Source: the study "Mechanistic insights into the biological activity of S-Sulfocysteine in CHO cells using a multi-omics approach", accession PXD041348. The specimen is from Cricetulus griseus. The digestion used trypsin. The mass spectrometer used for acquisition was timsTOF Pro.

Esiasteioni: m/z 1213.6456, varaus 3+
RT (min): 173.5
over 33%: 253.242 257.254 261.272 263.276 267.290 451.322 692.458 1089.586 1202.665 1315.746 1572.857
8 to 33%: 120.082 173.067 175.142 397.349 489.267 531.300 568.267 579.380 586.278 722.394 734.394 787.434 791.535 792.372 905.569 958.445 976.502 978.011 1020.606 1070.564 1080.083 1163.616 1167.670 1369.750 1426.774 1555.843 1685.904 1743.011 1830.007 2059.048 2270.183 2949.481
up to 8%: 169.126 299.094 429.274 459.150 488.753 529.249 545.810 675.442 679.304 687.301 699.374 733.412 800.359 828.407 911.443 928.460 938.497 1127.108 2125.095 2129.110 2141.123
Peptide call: none found
Neutral mass: 3637.915 Da